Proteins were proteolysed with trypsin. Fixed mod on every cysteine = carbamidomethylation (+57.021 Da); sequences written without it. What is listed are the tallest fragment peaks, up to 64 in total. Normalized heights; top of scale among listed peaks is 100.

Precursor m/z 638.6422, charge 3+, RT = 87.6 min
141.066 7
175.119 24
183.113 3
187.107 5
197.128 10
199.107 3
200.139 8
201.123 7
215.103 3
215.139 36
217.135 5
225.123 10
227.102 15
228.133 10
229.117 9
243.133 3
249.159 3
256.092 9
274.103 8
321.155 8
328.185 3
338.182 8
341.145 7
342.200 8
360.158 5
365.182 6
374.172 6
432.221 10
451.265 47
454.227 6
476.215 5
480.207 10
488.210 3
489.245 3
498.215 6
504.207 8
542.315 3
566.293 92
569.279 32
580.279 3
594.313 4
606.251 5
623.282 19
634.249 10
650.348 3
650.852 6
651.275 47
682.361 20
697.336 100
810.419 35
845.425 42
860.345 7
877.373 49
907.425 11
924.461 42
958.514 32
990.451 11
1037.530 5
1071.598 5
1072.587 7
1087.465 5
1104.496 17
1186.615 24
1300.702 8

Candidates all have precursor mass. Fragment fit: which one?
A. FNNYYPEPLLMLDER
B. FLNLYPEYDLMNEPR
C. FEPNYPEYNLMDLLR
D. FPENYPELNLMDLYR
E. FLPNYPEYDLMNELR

Answer: D, FPENYPELNLMDLYR.

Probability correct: 99%
Ion assignments: 175.119 = y(1) | 199.107 = internal-PE-CO | 200.139 = internal-LN-CO | 201.123 = internal-DL-CO | 217.135 = a(2) | 227.102 = internal-PE | 228.133 = internal-LN | 229.117 = internal-DL | 321.155 = y(2)-NH3 | 338.182 = y(2) | 341.145 = internal-PEN | 360.158 = internal-LMD | 374.172 = b(3) | 451.265 = y(3) | 454.227 = y(7)-NH3++ | 488.210 = b(4) | 504.207 = internal-PENY | 566.293 = y(4) | 623.282 = a(5) | 634.249 = b(5)-NH3 | 651.275 = b(5) | 697.336 = y(5) | 810.419 = y(6) | 860.345 = b(7)-NH3 | 877.373 = b(7) | 907.425 = y(7)-NH3 | 924.461 = y(7) | 990.451 = b(8) | 1037.530 = y(8) | 1087.465 = b(9)-NH3 | 1104.496 = b(9)
Another precursor seems to contribute: ELGTDVIDILYLHAADR/3 at m/z 638.67, with 243.133 = b(2) | 432.221 = y(4) | 569.279 = y(5) | 682.361 = y(6) | 845.425 = y(7) | 958.514 = y(8) | 1071.598 = y(9) | 1186.615 = y(10)